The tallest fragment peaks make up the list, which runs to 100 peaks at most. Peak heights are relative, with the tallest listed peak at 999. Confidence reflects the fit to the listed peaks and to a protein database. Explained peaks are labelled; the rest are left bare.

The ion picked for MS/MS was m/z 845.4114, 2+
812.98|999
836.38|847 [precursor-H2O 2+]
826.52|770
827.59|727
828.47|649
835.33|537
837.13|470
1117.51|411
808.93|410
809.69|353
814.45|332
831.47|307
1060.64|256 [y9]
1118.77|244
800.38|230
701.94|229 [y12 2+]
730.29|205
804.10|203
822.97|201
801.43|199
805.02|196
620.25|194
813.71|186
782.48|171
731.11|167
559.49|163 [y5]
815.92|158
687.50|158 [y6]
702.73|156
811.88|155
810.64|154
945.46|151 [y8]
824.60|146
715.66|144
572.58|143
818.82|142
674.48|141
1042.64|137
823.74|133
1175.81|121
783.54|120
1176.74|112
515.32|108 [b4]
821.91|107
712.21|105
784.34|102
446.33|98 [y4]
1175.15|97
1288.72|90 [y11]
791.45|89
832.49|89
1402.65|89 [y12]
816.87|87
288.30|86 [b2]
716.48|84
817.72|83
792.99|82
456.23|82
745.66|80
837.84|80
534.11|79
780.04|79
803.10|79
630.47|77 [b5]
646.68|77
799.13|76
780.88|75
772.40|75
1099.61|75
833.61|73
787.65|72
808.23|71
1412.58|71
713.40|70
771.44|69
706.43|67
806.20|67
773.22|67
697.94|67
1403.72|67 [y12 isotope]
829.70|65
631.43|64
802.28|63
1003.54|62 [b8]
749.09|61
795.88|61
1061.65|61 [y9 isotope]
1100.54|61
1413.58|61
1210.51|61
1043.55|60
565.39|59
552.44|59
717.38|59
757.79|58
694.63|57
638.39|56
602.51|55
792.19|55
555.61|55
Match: (+57.02)-TENLDDEEKLNNAK (0.65) or TE(+57.02)NLDDEEKLNNAK (0.10)

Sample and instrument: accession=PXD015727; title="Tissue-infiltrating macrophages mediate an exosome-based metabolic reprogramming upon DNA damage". Sample organism: Mus musculus. Recorded for this sample: run type: fraction series; material: bone marrow-derived macrophage conditioned medium; medium: serum-free medium; time: 24 hours culture; extract: SDS-PAGE gel slices, in-gel trypsin digest. The protein sample was treated with trypsin for digestion. The peptides were measured on LTQ Orbitrap. Fragment masses are of low resolution, good to about 0.5 m/z.